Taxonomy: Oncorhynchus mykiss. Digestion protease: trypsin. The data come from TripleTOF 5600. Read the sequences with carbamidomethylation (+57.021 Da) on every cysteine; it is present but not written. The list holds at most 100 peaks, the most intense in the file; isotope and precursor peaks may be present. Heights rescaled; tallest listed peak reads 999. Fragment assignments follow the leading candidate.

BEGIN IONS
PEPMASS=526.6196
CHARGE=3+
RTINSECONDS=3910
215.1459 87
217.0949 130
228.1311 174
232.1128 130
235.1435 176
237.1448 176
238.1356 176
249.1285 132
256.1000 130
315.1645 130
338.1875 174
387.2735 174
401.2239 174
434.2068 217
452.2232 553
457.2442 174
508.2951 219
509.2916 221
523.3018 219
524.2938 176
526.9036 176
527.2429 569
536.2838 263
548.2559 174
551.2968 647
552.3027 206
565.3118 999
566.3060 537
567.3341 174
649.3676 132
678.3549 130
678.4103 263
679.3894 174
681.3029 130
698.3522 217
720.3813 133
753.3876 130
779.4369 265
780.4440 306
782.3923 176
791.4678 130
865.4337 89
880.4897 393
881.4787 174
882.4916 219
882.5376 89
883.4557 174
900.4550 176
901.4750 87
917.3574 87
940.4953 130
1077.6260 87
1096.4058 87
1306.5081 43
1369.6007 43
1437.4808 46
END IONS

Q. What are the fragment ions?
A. 315.1645 -> int VTN | 338.1875 -> b3+ | 434.2068 -> b4-H2O+ | 452.2232 -> b4+ | 508.2951 -> y4+ | 523.3018 -> a5+ | 551.2968 -> b5+ | 552.3027 -> b5+ isotope | 565.3118 -> y5+ | 698.3522 -> b6+ | 779.4369 -> y7+ | 782.3923 -> b7-NH3+ | 880.4897 -> y8+ | 900.4550 -> b8+

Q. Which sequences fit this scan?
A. HVTNVFTTIGGLYR, probability 99%

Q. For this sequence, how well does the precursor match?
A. Error +0.5 ppm vs. calculated m/z 526.6193.

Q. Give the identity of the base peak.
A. Peak at m/z 565.3118, assigned y5+: the last 5 residues (GGLYR), charge 1+.